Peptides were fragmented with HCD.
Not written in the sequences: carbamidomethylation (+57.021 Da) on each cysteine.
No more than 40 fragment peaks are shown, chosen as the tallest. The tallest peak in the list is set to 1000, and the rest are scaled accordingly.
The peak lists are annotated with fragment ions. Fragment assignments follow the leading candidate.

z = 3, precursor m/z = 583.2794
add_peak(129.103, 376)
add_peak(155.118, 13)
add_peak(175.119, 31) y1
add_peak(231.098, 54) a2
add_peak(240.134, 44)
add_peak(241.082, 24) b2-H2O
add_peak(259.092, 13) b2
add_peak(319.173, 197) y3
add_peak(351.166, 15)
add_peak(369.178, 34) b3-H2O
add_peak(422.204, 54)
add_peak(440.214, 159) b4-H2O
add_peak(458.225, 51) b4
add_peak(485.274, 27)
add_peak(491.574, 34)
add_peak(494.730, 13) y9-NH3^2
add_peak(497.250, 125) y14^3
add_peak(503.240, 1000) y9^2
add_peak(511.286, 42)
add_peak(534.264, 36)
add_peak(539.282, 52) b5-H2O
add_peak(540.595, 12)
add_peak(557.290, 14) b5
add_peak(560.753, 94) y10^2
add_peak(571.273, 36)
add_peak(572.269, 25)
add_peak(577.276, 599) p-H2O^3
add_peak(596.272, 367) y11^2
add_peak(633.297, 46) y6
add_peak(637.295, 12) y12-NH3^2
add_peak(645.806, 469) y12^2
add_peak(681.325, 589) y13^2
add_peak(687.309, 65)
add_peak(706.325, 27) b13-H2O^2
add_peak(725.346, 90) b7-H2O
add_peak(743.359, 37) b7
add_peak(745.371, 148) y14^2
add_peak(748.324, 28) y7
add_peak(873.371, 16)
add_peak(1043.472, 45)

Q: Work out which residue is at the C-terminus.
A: That is arginine (R).

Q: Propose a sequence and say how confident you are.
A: EEKAVADTRDQADGSR [99%]